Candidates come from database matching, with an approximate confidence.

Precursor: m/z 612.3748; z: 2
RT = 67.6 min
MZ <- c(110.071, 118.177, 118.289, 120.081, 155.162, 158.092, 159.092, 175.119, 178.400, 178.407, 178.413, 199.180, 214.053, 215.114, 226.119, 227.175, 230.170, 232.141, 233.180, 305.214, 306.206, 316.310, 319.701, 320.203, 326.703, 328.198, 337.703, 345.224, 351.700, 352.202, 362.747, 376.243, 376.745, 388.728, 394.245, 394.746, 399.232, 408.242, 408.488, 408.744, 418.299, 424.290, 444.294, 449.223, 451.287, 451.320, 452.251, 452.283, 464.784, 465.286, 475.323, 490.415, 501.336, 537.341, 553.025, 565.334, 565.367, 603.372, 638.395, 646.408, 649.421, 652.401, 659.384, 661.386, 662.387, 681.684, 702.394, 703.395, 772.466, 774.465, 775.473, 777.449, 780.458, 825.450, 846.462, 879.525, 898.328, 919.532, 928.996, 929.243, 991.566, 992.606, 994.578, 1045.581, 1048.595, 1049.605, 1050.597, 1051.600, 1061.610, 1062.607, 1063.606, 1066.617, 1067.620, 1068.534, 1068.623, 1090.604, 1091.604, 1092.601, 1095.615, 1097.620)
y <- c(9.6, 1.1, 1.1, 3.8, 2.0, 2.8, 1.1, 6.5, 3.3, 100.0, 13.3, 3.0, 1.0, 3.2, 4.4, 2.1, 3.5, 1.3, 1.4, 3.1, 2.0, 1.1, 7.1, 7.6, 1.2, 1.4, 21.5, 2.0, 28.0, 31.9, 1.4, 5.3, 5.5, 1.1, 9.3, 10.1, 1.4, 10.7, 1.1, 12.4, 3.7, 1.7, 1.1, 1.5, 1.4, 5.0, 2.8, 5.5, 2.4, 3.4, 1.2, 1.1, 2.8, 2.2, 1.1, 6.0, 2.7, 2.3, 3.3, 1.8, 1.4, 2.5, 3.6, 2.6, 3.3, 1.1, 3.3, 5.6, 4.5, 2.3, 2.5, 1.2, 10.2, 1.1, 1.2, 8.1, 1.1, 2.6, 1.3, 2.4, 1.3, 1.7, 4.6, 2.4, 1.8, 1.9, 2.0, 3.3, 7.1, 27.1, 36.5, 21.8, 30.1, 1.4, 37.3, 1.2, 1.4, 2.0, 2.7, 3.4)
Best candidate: [TMTpro]-FLSQVLGR (90%)
Calculated mass: 1222.7358 Da
Bond coverage: 7 of 7
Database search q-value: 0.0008
From protein: V-type proton ATPase 116 kDa subunit a 3 (TCIRG1, Q13488)
Position in protein: 277-284
Order not fixed by the main ion series: none
Identified fragments: y1 at 175.119, y2 at 232.141, y3 at 345.224, y4 at 444.294, y6 at 659.384, y7 at 772.466, b1 at 452.283, b2 at 565.367, b3 at 652.401, b4 at 780.458, b5 at 879.525, b6 at 992.606, y1-NH3 at 158.092, y2-NH3 at 215.114, y3-NH3 at 328.198, a1 at 424.290, prec-H2O 2+ at 603.372, imm(F) at 120.081, cleaved tag at 305.214

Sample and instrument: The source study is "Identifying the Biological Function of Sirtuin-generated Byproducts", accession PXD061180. This one is from Homo sapiens. Sample conditions: strain: HCT116; material: cell lysate; extract: soluble fraction after 48-58 °C heat gradient; multiplexed treatments: water control, O-acetyl-ADP-ribose, ADP-ribose, nicotinamide, NAD, AMP (1 mM each). Peptides were generated by digestion with trypsin. Fragmentation by HCD; spectra measured on Orbitrap Fusion Lumos.